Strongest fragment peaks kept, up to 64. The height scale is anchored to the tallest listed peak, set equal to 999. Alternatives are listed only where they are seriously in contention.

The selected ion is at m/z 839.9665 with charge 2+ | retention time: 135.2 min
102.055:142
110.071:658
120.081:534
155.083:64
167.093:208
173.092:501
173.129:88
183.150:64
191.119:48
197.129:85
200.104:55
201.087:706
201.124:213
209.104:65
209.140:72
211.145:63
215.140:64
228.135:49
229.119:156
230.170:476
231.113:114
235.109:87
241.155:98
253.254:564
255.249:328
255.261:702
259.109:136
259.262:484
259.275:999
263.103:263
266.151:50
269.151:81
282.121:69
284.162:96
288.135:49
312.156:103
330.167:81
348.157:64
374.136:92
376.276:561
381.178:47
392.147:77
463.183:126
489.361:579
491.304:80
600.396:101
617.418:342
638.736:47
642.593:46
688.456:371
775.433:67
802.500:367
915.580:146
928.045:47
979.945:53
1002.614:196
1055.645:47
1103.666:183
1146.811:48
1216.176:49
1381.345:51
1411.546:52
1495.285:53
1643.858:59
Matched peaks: 102.055: Imm-E, 120.081: Imm-F, 173.092: a_2, 201.087: b_2, 230.170: whole tag, 312.156: internal DLT-H2O, 330.167: internal DLT, 348.157: b_3, 374.136: internal EFD-H2O, 376.276: y_1, 392.147: internal EFD, 463.183: b_4, 489.361: y_2, 600.396: y_3-NH3, 617.418: y_3, 688.456: y_4, 802.500: y_5, 915.580: y_6, 1002.614: y_7, 1103.666: y_8
Candidates:
  AEFDLTSLNAQLK(tmt): 0.99
Elemental formula: C72[13C]4H124N17[15N]O24
Mass error: +2.6 ppm
Cleavages seen: 11 of 12
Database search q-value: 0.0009
Protein match: C1q domain-containing protein (MGAL_10B068460, A0A8B6BRR3)
Position in protein: 48-60
Organism: Mytilus galloprovincialis
Order not shown by the fragments: A1-E2

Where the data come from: The sample material stems from Mytilus galloprovincialis. Cleaved with trypsin. The measurements were made on LTQ Orbitrap Elite.